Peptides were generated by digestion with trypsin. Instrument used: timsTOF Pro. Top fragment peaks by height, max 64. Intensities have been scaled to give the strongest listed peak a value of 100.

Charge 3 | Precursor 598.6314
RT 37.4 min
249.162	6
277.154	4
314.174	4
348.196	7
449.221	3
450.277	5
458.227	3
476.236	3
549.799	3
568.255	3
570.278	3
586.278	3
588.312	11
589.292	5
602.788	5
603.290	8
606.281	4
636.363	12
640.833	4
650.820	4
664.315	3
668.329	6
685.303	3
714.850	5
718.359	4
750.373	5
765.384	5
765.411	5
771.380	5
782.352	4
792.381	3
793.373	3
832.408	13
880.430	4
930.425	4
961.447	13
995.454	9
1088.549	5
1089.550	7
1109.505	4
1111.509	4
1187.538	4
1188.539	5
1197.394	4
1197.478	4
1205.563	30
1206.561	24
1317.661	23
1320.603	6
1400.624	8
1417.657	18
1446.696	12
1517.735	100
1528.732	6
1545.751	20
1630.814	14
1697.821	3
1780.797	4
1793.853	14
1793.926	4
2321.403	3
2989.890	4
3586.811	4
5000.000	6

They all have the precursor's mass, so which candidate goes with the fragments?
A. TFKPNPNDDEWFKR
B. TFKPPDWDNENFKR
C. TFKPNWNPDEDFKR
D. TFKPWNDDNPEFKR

Chosen: A (TFKPNPNDDEWFKR). How many b and y ions match? 11 for A, 4 for B, 6 for C and 4 for D.

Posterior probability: 0.90
Annotation: y3 at 450.28, b5 at 588.31, y4 at 636.36, y5 at 765.41, y6 at 880.43, y7 at 995.45, y8 at 1109.51, y9-H2O at 1188.54, y9 at 1206.56, y10 at 1320.60, y11-NH3 at 1400.62, y11 at 1417.66, y12-NH3 at 1528.73, y12 at 1545.75